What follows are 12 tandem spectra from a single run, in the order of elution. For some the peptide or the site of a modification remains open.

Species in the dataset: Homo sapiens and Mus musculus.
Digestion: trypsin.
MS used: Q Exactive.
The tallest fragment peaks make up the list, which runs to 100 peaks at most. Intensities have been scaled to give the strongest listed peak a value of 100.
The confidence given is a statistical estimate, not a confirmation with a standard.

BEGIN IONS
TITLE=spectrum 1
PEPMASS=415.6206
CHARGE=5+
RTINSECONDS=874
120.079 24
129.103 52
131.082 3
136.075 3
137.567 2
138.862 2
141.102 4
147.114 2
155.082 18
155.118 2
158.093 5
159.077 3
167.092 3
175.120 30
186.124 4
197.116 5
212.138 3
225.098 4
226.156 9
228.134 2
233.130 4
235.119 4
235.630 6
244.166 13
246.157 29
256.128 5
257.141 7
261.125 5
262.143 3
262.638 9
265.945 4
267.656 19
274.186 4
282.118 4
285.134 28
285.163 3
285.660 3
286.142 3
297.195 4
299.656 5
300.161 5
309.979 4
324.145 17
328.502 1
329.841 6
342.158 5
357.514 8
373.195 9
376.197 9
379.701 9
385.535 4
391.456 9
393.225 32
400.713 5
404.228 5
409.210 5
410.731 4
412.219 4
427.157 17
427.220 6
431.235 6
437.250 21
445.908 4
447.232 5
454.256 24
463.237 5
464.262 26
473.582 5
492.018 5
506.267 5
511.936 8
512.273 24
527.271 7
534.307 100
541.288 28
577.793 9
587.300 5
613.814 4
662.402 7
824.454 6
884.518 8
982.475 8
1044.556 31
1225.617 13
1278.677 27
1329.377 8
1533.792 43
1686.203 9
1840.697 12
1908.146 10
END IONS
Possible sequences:
  HFGKAPGTPHSH(cam)TKPYVR - 65%
  none of these - 35%
Interpreted peaks: imm F = 120.079, int(GT-28) = 131.082, imm Y = 136.075, int(PG) = 155.082, y1-17 = 158.093, int(GT) = 159.077, y1 = 175.120, int(GK) = 186.124, int(HS) = 225.098, int(KP) = 226.156, int(PY-28) = 233.130, int(PH) = 235.119, b4^2+ = 235.630, int(PGT) = 256.128, a2 = 257.141, int(PY) = 261.125, b5-18^2+ = 262.143, b5-17^2+ = 262.638, y4^2+ = 267.656, y2 = 274.186, int(SH(cam)) = 282.118, b2 = 285.134, int(KAP) = 297.195, b3-18 = 324.145, b3 = 342.158, b11^3+ = 373.195, int(FGKA) = 404.228, prec-17^5+ = 412.219, y3 = 437.250, b9^2+ = 447.232, y13^3+ = 511.936, y4 = 534.307, b5 = 541.288, y5 = 662.402, y8 = 1044.556, y10 = 1278.677, y13 = 1533.792

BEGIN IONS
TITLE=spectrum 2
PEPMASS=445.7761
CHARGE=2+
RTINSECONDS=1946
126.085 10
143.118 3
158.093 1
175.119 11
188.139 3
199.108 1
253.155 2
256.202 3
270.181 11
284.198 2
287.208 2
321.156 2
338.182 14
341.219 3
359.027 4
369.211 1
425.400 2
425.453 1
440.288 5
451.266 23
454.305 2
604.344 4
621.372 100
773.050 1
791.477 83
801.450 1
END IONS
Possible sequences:
  VAIVGLYR - 95%
Interpreted peaks: a2 = 143.118, y1-17 = 158.093, y1 = 175.119, a3 = 256.202, int(IVG) = 270.181, b3 = 284.198, y2-17 = 321.156, y2 = 338.182, int(AIVG) = 341.219, b5 = 440.288, y3 = 451.266, y7 = 791.477

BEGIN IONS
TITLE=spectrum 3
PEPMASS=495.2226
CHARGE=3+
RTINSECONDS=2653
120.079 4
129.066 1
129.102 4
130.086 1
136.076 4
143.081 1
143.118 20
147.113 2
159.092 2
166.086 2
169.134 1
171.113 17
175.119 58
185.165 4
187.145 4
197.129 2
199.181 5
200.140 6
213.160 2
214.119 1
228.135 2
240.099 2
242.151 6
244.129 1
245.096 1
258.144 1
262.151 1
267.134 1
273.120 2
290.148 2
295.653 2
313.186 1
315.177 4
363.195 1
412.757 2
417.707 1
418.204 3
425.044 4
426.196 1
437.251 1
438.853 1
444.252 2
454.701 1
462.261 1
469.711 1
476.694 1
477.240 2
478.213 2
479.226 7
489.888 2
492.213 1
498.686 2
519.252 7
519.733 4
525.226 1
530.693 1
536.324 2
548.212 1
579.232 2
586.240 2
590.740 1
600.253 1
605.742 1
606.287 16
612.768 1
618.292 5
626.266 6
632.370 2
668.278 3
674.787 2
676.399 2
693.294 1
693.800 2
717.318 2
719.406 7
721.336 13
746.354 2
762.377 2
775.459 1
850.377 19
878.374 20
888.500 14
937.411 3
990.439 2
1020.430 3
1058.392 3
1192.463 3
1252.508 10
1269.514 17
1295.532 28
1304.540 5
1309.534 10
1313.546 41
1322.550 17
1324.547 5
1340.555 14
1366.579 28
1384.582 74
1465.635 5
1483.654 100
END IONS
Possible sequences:
  VAAALPGMESTQDR with a calcium ion in place of two protons (+37.947 Da) (unlocalised) - 90%
Interpreted peaks: int(AA) = 143.081, a2 = 143.118, b2 = 171.113, y1 = 175.119, int(AAA) = 214.119, b3 = 242.151, y2-17 = 273.120, y2 = 290.148, b4 = 313.186, y3 = 418.204, y4 = 519.252, y10^2+ = 586.240, y5 = 606.287, a9 = 850.377, b9 = 878.374, y9 = 1058.392, y12-18 = 1295.532, b13 = 1309.534, y12 = 1313.546, y13-18 = 1366.579, y13 = 1384.582, prec = 1483.654

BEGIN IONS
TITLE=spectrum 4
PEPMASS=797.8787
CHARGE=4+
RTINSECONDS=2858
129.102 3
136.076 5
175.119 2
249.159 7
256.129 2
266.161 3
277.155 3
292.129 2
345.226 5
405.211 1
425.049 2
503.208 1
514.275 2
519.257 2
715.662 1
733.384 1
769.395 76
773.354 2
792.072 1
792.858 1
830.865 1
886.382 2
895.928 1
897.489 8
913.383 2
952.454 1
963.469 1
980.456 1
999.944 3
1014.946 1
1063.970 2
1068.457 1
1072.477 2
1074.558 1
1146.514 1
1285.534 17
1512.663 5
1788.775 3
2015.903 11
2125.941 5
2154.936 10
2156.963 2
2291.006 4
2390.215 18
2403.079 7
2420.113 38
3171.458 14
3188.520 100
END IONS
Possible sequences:
  IYQNIQDGSLDLNAAESGVQHKPSAPQGGR, carrying a calcium ion in place of two protons (+37.947 Da) at an undetermined site - 40%
  none of these - 60%
Interpreted peaks: imm Y = 136.076, y1 = 175.119, a2 = 249.159, int(PSA) = 256.129, int(HK) = 266.161, b2 = 277.155, int(YQ) = 292.129, b3 = 405.211, y5 = 514.275, b4 = 519.257, y8 = 769.395, y9 = 897.489, b21^2+ = 1146.514, b11 = 1285.534, b13 = 1512.663, b22-17 = 2403.079, b22 = 2420.113, prec = 3188.520

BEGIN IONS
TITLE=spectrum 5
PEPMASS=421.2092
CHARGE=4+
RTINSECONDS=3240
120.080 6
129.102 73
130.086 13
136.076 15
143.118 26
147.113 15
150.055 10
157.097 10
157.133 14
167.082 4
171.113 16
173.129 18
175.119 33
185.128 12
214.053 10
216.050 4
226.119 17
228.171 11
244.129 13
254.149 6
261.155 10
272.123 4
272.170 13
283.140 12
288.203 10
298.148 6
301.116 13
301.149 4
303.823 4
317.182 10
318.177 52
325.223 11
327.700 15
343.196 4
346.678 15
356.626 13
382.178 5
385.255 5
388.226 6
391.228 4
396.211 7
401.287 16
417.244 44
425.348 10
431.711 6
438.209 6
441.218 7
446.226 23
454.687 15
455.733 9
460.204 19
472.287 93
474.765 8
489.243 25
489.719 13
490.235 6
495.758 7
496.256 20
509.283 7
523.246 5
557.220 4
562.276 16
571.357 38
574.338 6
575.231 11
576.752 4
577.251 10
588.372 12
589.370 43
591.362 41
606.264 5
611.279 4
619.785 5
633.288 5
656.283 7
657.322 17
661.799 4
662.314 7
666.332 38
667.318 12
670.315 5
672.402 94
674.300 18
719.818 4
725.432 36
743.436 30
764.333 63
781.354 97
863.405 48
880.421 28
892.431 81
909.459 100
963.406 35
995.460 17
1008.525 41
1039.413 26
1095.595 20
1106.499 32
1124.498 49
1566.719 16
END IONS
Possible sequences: no peptide assigned

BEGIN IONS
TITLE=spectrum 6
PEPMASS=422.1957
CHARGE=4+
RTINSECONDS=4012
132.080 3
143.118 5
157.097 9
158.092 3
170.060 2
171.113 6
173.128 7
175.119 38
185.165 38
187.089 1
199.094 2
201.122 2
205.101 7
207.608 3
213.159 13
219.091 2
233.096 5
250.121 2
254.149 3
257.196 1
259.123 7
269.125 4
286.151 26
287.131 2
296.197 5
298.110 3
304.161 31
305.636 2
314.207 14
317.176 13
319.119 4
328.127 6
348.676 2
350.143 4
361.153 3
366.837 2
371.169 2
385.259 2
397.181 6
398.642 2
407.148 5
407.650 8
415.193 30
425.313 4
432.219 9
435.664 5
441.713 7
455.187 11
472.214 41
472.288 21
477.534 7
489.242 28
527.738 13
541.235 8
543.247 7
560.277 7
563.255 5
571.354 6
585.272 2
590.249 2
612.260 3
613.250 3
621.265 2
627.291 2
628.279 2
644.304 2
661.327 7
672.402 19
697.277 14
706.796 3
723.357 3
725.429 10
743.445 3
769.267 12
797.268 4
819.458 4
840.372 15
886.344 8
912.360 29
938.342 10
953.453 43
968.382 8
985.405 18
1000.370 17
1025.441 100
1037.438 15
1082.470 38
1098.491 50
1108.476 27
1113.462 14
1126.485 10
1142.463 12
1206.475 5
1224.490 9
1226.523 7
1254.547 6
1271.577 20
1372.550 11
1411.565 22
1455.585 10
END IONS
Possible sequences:
  LVTMQIWDTAGQER and a calcium ion in place of two protons (+37.947 Da), position not fixed by the fragments - 90%
Interpreted peaks: y1-17 = 158.092, int(VT-28) = 173.128, y1 = 175.119, a2 = 185.165, int(VT) = 201.122, int(TM-28) = 205.101, y3-18^2+ = 207.608, b2 = 213.159, int(TM) = 233.096, y2-18 = 286.151, y2-17 = 287.131, b3-18 = 296.197, y2 = 304.161, b3 = 314.207, int(TMQ) = 361.153, y7-18^2+ = 398.642, y7^2+ = 407.650, y3-17 = 415.193, y3 = 432.219, y4-17 = 472.214, y4 = 489.242, y5-17 = 543.247, y5 = 560.277, y10-18^2+ = 612.260, y10^2+ = 621.265, y6-17 = 644.304, y6 = 661.327, y7-17 = 797.268, y8 = 1000.370, b8 = 1025.441, a9 = 1098.491, b9-18 = 1108.476, y9 = 1113.462, b9 = 1126.485, y10-17 = 1224.490, b11 = 1254.547, y11 = 1372.550, y12-18 = 1455.585

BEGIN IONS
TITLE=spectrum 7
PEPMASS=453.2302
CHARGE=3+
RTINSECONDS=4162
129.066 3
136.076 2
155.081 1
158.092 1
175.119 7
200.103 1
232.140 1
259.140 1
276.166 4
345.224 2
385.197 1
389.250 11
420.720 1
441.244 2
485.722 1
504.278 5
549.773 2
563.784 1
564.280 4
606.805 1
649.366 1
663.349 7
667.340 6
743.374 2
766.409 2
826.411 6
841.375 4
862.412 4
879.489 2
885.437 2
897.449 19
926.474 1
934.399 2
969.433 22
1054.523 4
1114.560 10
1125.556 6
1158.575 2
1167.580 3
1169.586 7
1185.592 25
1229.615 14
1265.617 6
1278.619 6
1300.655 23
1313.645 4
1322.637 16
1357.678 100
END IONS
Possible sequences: unassigned

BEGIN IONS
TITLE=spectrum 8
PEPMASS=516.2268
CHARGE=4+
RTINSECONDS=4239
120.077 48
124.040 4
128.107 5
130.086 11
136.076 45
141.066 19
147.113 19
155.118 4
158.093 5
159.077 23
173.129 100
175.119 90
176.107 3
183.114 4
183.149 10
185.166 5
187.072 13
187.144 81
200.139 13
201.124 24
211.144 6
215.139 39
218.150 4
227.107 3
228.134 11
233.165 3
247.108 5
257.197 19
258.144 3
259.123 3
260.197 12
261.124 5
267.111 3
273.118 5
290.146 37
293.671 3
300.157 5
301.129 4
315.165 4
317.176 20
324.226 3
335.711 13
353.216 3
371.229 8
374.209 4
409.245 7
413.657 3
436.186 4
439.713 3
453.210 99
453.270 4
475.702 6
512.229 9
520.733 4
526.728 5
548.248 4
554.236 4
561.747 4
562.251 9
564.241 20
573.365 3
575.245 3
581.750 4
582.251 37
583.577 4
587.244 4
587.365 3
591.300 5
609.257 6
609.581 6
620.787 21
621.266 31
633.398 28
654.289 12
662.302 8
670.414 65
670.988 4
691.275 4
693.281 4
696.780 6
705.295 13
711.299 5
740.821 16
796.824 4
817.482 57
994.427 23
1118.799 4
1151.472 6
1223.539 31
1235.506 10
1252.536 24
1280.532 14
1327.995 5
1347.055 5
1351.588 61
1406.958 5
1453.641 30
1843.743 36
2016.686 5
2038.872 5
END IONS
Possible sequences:
  TVNLNLWDTAGQEEYDR + a calcium ion in place of two protons (+37.947 Da) (site open) - 90%
Interpreted peaks: imm Y = 136.076, y1-17 = 158.093, a2 = 173.129, y1 = 175.119, b2-18 = 183.114, int(NL-28) = 200.139, b2 = 201.124, y3^2+ = 227.107, int(NL) = 228.134, y2-17 = 273.118, y2 = 290.146, b3 = 315.165, y3-17 = 436.186, y3 = 453.210, y8-17^2+ = 475.702, y4-18 = 564.241, y4 = 582.251, y5-18 = 693.281, y5 = 711.299, b8 = 994.427, b11 = 1223.539, b12 = 1351.588, y15-18 = 1843.743

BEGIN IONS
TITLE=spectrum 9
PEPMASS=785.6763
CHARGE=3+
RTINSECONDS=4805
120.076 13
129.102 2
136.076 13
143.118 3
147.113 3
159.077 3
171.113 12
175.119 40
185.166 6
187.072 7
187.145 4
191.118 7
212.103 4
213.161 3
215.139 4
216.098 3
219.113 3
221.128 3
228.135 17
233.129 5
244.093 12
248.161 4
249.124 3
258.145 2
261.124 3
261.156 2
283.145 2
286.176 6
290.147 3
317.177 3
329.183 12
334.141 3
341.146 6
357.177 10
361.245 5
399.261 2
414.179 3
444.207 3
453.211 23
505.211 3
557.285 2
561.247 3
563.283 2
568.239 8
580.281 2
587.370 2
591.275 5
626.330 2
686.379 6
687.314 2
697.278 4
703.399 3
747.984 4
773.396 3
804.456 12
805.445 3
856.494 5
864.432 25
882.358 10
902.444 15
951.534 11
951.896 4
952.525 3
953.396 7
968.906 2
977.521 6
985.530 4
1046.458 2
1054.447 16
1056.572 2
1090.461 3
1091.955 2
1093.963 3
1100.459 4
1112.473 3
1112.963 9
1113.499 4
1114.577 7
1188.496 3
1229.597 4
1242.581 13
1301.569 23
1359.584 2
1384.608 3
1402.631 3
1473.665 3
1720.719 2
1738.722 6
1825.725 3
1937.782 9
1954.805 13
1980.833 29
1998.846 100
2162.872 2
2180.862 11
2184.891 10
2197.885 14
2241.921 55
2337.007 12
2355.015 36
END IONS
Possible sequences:
  IGGEPYTLGLFDTAGQEDYDR with a calcium ion in place of two protons (+37.947 Da) (unlocalised) - 90%
Interpreted peaks: imm Y = 136.076, a2 = 143.118, int(GE-28) = 159.077, b2 = 171.113, y1 = 175.119, int(GE) = 187.072, int(TL-28) = 187.145, int(TL) = 215.139, b3 = 228.135, int(PY-28) = 233.129, int(GGE) = 244.093, int(PY) = 261.124, y2 = 290.147, a4 = 329.183, int(GGEP) = 341.146, b4 = 357.177, y3 = 453.211, y4 = 568.239, y5 = 697.278, y20^3+ = 747.984, y7 = 882.358, y8 = 953.396, y9 = 1054.447, y20-18^2+ = 1112.473, y20-17^2+ = 1112.963, b12 = 1301.569, b13-18 = 1384.608, b13 = 1402.631, b14 = 1473.665, y15-18 = 1720.719, y15 = 1738.722, y17-18 = 1980.833, y17 = 1998.846, b20-18 = 2162.872, y19 = 2184.891, y20 = 2241.921, prec = 2355.015

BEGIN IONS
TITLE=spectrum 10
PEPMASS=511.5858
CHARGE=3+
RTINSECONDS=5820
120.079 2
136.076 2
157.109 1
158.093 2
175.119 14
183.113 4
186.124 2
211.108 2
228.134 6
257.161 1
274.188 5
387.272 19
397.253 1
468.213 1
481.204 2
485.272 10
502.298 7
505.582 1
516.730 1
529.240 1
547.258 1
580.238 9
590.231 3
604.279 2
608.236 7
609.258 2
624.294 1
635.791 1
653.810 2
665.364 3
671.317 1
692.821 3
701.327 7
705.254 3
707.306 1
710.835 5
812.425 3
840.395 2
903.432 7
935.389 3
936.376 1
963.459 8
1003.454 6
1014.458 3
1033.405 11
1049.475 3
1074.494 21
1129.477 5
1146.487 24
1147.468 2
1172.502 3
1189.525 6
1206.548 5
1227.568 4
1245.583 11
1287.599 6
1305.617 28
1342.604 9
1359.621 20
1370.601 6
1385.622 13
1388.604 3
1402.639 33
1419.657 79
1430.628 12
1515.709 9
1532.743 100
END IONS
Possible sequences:
  INVNEIFYDLVR with a calcium ion in place of two protons (+37.947 Da) (unlocalised) - 90%
Interpreted peaks: imm F = 120.079, imm Y = 136.076, y1-18 = 157.109, y1-17 = 158.093, y1 = 175.119, b2-17 = 211.108, b2 = 228.134, y2-17 = 257.161, y2 = 274.188, y3 = 387.272, y4-17 = 485.272, y4 = 502.298, prec-18^3+ = 505.582, a5 = 580.238, b5-18 = 590.231, b5 = 608.236, y5 = 665.364, y11-18^2+ = 701.327, y6 = 812.425, y8-18 = 1074.494, b9 = 1146.487, y9-17 = 1189.525, y9 = 1206.548, y10-18 = 1287.599, y10 = 1305.617, y11-17 = 1402.639, y11 = 1419.657, prec = 1532.743

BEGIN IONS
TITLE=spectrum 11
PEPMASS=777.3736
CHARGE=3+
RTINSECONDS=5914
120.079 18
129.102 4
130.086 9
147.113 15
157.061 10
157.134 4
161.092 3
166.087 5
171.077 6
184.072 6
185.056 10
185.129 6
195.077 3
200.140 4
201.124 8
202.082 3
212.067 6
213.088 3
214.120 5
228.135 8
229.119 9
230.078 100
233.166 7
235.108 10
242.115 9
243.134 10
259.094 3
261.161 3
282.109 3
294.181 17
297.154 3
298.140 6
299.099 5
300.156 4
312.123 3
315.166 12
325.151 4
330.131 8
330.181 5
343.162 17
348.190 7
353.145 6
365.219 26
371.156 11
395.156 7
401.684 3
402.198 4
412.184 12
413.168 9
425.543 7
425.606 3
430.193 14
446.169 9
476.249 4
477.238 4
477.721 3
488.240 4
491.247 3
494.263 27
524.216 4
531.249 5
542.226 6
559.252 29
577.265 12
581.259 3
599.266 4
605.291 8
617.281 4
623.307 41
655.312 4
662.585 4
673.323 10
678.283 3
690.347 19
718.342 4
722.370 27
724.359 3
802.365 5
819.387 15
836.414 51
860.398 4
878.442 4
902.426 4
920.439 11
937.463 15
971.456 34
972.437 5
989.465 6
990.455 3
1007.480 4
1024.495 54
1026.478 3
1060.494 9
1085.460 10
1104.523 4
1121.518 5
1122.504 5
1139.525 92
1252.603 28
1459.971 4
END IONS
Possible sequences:
  NN(deam)LSFIETSALDSTNVEEAFK - 55%
  N(deam)NLSFIETSALDSTNVEEAFK - 40%
Positional isomers that this scan does not fully resolve.
Interpreted peaks (best match): imm F = 120.079, y1-18 = 129.102, y1-17 = 130.086, y1 = 147.113, int(AL-28) = 157.134, int(AL) = 185.129, int(LS) = 201.124, a2 = 202.082, b2-18 = 212.067, int(NV) = 214.120, int(N(deam)L) = 229.119, b2 = 230.078, int(FI-28) = 233.166, int(SF) = 235.108, int(IE) = 243.134, int(EE) = 259.094, int(FI) = 261.161, y2 = 294.181, int(ALD) = 300.156, a3 = 315.166, b3-18 = 325.151, int(EEA) = 330.131, b3 = 343.162, y3-17 = 348.190, y3 = 365.219, a4 = 402.198, b4-18 = 412.184, b4-17 = 413.168, b4 = 430.193, y4-18 = 476.249, y4-17 = 477.238, y4 = 494.263, b5-18 = 559.252, b5 = 577.265, y5-18 = 605.291, y5 = 623.307, b6-17 = 673.323, b6 = 690.347, y6 = 722.370, b7-17 = 802.365, b7 = 819.387, y7 = 836.414, b8-18 = 902.426, b8 = 920.439, y8 = 937.463, b9-18 = 989.465, b9-17 = 990.455, b9 = 1007.480, y9 = 1024.495, b10-18 = 1060.494, y10-18 = 1121.518, y10-17 = 1122.504, y10 = 1139.525, y11 = 1252.603

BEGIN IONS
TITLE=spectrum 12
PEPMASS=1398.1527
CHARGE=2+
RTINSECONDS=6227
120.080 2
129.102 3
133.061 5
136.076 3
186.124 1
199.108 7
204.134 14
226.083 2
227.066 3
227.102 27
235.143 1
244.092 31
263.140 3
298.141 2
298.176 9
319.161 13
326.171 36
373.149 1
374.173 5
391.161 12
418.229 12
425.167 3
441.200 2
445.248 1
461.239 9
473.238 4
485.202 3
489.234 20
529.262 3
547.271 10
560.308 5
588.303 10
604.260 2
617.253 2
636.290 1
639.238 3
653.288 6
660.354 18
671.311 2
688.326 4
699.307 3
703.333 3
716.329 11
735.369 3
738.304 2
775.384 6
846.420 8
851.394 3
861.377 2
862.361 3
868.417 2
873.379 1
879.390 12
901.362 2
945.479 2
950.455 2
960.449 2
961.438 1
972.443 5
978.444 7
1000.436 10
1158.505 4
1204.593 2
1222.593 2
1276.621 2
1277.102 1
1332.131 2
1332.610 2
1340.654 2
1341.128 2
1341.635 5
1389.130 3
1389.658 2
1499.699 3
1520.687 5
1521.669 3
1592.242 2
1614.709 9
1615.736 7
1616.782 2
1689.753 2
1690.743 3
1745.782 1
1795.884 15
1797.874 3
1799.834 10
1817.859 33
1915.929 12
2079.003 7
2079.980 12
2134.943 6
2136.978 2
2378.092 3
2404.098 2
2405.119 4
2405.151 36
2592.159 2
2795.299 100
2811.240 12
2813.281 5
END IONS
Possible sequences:
  DQFPEVYVPTVFENYVADIEVDGK + a sodium ion in place of a proton (+21.982 Da) (site open) - 90%
Interpreted peaks: imm F = 120.080, y1-18 = 129.102, imm Y = 136.076, y2-18 = 186.124, int(PT) = 199.108, y2 = 204.134, b2-18 = 226.083, b2-17 = 227.066, int(PE) = 227.102, int(VY-28) = 235.143, b2 = 244.092, int(VY) = 263.140, int(VPT) = 298.176, y3 = 319.161, int(PEV) = 326.171, b3-18 = 373.149, int(FPE) = 374.173, b3 = 391.161, y4 = 418.229, int(PTVF) = 445.248, int(YVPT) = 461.239, int(FPEV) = 473.238, int(PEVY) = 489.234, y5-18 = 529.262, y5 = 547.271, int(PEVYV) = 588.303, b5 = 617.253, y6 = 660.354, a6 = 688.326, b6-17 = 699.307, b6 = 716.329, y7 = 775.384, y8 = 846.420, a7 = 851.394, b7-18 = 861.377, b7-17 = 862.361, b7 = 879.390, y9 = 945.479, y17-17^2+ = 950.455, b8-18 = 960.449, b8-17 = 961.438, b8 = 978.444, y11-18 = 1204.593, y11 = 1222.593, y22^2+ = 1276.621, y23-17^2+ = 1332.131, y23^2+ = 1340.654, prec-17^2+ = 1389.658, y13 = 1520.687, y16-18 = 1799.834, y16 = 1817.859, y18 = 2079.980, b20 = 2378.092, y21 = 2405.151, b22 = 2592.159, prec = 2795.299